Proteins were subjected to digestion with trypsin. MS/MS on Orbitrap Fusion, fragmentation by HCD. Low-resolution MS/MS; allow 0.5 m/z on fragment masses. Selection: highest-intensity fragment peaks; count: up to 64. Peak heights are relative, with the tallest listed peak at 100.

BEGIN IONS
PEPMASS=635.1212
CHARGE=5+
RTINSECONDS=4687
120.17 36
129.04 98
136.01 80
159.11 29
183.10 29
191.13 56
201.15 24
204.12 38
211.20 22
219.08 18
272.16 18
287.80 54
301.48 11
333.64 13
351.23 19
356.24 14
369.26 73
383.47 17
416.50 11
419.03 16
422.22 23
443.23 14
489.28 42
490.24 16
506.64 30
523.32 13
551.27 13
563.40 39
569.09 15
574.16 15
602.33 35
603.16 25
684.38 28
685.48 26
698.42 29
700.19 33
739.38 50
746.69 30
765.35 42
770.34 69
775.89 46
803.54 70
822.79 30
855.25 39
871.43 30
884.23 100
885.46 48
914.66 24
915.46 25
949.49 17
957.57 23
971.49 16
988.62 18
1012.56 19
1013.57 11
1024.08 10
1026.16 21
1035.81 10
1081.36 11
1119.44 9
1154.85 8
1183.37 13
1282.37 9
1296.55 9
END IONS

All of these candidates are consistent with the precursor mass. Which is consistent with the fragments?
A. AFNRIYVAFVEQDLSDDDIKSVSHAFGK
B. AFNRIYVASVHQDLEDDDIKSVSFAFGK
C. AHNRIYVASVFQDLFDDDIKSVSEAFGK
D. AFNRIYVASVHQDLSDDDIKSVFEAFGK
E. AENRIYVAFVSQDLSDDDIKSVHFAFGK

AFNRIYVASVHQDLSDDDIKSVFEAFGK, choice D. Matched fragment ions of the b and y series: 18 for A, 20 for B, 11 for C, 26 for D and 11 for E.

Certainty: 99%
Fragment assignments:
mz,ion
120.17,imm F
129.04,y1-H2O
136.01,imm Y
191.13,a2
201.15,b2-H2O
204.12,y2
219.08,b2
351.23,y3
383.47,b6²⁺
422.22,y4
489.28,b4
490.24,b4+i
551.27,y5
563.40,y10²⁺
602.33,b5
684.38,y18³⁺
698.42,y6
746.69,y20³⁺
765.35,b6
770.34,y21³⁺ or y14-H2O²⁺
957.57,y17²⁺ or b17-H2O²⁺
1012.56,y9
1013.57,y9+i
1024.08,b18²⁺
1026.16,y18²⁺
1119.44,y20²⁺
1154.85,y21²⁺